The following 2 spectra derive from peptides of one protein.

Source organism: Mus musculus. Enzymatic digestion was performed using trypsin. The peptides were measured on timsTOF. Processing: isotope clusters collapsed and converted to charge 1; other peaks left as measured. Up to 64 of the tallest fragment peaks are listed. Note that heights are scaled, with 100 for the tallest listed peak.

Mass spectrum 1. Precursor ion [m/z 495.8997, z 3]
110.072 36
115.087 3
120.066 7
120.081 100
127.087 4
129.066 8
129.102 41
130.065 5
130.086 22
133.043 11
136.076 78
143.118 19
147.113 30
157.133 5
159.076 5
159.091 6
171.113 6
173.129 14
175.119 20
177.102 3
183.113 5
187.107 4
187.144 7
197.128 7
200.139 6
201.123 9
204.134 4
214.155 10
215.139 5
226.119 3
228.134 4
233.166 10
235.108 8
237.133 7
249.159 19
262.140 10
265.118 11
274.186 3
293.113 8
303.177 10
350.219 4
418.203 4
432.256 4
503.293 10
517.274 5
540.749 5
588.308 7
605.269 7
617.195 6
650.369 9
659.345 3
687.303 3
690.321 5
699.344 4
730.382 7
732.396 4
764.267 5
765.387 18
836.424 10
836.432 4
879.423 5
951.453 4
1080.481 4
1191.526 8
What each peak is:
120.08 immonium F
129.10 y1-H2O
130.09 y1-NH3
136.08 immonium Y
147.11 y1
249.16 a2
262.14 y2
265.12 internal-YE-CO
293.11 internal-YE
540.75 y9(2+)
605.27 y10(2+)
836.42 y7
951.45 y8
1080.48 y9
1191.53 y10-H2O
Rank 1: IYEEN[+0.9840]DRGVFDK
Chance of being right: 0.98

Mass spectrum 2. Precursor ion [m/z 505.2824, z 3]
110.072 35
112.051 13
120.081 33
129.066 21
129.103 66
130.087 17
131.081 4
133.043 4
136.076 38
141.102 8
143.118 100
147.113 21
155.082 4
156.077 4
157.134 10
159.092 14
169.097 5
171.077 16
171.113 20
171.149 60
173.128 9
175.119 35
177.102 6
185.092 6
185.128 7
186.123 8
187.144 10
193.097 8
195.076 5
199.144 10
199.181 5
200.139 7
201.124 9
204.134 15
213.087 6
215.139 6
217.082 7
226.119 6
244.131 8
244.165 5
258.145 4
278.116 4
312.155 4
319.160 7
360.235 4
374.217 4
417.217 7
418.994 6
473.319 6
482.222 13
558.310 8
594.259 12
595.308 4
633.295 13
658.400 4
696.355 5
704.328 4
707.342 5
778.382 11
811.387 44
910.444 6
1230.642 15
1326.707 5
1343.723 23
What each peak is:
143.12 a2
171.11 b2
175.12 y1
360.24 y2
473.32 y3
558.31 y9(2+)
658.40 y5
1230.64 y10
1326.71 y11-NH3
1343.72 y11
Rank 1: GILDKEEANAIK[+57.0215]R
Chance of being right: 0.90

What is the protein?
Secretogranin-3 (Scg3, P47867).

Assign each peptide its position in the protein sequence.
IYEENDRGVFDK (162-173), GILDKEEANAIKR (454-466).

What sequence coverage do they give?
Residues covered: 25; residues in the protein: 471; coverage: 5%.